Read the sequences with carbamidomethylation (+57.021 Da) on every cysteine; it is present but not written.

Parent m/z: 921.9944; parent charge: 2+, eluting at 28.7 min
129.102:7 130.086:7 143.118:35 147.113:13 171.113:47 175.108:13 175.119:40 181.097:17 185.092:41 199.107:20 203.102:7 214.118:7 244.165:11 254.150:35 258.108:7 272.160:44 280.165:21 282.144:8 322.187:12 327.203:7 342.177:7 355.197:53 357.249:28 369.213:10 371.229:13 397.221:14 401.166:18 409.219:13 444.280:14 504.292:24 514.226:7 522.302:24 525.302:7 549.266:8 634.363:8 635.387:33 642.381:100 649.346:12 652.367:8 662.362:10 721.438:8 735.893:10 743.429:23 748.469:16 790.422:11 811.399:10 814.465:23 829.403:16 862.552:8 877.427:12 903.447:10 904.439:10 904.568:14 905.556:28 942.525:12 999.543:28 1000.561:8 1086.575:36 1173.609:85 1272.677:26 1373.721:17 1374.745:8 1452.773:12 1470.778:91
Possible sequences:
- AVTTPTVSSGQATPTSPIK	99%
Mods: none
Precursor error: +0.4 ppm
Share of listed intensity explained: 65%
Protein's organism: Homo sapiens
Observed mass: 1841.974 Da
Labelled peaks:
* 642.38 = y6
* 1470.78 = y15
* 1173.61 = y12
* 355.20 = b4-H2O
* 171.11 = b2
* 272.16 = b3
* 185.09 = internal SP
* 1086.58 = y11
* 254.15 = b3-H2O
* 143.12 = a2
* 357.25 = y3
* 999.54 = y10
* 1272.68 = y13
* 743.43 = y7
* 814.47 = y8
* 199.11 = internal TP
* 181.10 = internal TP-H2O
* 1373.72 = y14
* 444.28 = y4
* 147.11 = y1
* 175.11 = internal TT-CO
* 1452.77 = y15-H2O
* 942.53 = y9
* 244.17 = a3
* 735.89 = y15²⁺
* 652.37 = b7-H2O
* 129.10 = y1-H2O
* 203.10 = internal TT
* 130.09 = y1-NH3

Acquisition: Sampled organism(s): Homo sapiens. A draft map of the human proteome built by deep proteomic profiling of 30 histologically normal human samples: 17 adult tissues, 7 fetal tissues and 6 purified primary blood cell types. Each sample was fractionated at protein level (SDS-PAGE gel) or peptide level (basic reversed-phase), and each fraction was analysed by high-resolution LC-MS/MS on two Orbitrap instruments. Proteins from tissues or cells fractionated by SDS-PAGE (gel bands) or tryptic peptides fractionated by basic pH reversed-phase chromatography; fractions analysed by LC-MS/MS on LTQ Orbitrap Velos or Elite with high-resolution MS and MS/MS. Conditions of this sample: clinical group: histologically normal; time: adult; material: monocytes; extract: basic reversed-phase peptide fractionation; method: basic reversed-phase fractionation, LTQ Orbitrap Elite; fraction: 06. Fragmentation used: HCD.